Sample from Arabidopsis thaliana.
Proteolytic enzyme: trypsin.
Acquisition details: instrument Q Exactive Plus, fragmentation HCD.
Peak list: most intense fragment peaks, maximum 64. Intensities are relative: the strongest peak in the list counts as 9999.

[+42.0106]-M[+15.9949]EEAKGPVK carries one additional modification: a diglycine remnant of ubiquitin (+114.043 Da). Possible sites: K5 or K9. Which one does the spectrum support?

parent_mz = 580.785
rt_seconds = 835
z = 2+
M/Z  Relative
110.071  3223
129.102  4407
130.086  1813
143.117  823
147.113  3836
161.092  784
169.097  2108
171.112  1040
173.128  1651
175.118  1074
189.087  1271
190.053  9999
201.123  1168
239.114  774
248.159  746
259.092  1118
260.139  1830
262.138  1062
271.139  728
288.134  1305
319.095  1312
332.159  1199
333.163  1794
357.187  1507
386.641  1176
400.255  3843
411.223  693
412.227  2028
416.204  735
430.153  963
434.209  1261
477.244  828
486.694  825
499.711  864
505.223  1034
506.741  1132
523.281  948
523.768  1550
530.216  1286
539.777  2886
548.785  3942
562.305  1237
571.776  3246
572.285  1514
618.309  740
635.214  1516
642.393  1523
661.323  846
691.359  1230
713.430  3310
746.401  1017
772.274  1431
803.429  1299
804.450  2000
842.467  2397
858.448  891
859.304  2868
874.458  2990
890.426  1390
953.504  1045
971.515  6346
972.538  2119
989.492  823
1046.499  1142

Modification site K5, peptide [+42.0106]-M[+15.9949]EEAK[+114.0429]GPVK. Evidence: y1 at 147.113 and y4 at 400.255. Fits K5. Does not fit K9.

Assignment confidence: 0.99
Marked peaks:
b1	190.053
y8	971.515
y1-H2O	129.102
prec-CH4SO++	548.785
y4	400.255
y1	147.113
y6	713.430
prec-H2O++	571.776
y7	842.467
y1-NH3	130.086
y5	642.393
b2	319.095
y8-H2O	953.504
Probable second peptide in the scan: TWAGKEENVK (2+), giving b2 288.134, y5 618.309, y6 746.401, y7 803.429, y8 874.458